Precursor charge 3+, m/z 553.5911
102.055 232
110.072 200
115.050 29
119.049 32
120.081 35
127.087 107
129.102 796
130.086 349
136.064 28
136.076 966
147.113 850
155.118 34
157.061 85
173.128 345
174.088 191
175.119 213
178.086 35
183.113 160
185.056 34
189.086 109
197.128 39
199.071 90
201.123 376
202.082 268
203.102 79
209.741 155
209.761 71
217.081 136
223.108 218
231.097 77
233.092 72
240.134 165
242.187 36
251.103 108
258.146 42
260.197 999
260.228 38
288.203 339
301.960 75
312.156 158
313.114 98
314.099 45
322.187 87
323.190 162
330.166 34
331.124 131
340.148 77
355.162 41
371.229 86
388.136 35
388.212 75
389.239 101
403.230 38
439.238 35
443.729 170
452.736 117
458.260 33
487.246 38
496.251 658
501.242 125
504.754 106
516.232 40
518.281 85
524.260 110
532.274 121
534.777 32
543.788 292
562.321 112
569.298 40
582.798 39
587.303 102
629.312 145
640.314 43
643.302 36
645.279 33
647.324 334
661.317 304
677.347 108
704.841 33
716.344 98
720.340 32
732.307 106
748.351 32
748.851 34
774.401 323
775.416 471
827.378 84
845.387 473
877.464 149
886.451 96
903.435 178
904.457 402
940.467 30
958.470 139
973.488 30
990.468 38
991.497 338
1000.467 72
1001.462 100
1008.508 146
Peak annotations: y1 +R at 175.119 | y4 +HLH at 562.321 | y5 +D at 677.347 | y7 +TV at 877.464 | y7++ at 439.238 | y8 +M at 1008.508 | y8++ at 504.754 | y10++ +GV at 582.798 | y11++ +N[+0.9840] at 640.314 | y12++ +E at 704.841 | y13++ +S at 748.351 | b2 +YS at 251.103 | b2-H2O at 233.092 | a2 at 223.108 | HLH internal at 388.212 | E immonium at 102.055 | H immonium at 110.072 | Y immonium at 136.076 | y13++ M+1 at 748.851
Top candidate: YSEN[+0.9840]GVMTVDHLHR, probability 0.90
Modified residues: deamidation on N4
Elemental formula: C70H107N21O24S
Monoisotopic mass: 1657.7519 Da
Error: -0.2 ppm
Matched intensity: 18%
Bond coverage: 9 of 13
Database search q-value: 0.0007
Precursor neutral mass: 1657.751 Da

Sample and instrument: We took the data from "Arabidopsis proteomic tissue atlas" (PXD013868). Origin (species): Arabidopsis thaliana. Experimental condition: strain: Columbia-0; genotype: wild type. The enzyme used for digestion was trypsin. Setup: Q Exactive HF, HCD.